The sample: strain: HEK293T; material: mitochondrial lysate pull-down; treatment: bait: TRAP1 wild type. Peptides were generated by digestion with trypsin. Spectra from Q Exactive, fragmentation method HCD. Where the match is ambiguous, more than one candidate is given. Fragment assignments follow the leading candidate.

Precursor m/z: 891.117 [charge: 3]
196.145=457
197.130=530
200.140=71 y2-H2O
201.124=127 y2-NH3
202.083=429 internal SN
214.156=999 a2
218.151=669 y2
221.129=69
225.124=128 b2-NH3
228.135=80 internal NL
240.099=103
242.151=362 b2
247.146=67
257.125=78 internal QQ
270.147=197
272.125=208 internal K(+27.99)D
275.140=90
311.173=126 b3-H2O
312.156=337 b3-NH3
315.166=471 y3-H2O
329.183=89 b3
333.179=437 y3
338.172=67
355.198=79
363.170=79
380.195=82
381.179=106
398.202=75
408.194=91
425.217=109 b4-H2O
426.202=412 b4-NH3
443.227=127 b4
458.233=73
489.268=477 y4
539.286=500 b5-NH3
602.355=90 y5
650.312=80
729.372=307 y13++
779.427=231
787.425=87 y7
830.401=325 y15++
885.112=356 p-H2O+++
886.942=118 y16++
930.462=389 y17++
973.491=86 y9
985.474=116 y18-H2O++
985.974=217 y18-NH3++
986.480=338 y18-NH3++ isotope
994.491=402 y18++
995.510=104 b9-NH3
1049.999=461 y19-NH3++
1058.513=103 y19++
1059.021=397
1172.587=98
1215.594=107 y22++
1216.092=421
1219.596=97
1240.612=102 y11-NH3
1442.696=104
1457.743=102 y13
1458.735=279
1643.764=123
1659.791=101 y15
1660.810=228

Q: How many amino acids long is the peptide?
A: 24 residues.

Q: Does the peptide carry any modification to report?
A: Yes, formylation on K21.

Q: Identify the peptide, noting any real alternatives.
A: QISNLQQSISDAEQRGENALK(+27.99)DAK
How sure: 0.90

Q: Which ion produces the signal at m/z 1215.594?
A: The ion y22++ accounts for m/z 1215.594: the last 22 residues (SNLQQSISDAEQRGENALKDAK), charge 2+.

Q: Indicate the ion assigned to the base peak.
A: m/z 214.156 is a2: the first 2 residues (QI), charge 1+, minus CO.

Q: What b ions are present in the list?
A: b2, b3 and b4.

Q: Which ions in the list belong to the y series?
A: y2, y3, y4, y5, y7, y9, y13, y15, y16, y17, y18, y19 and y22.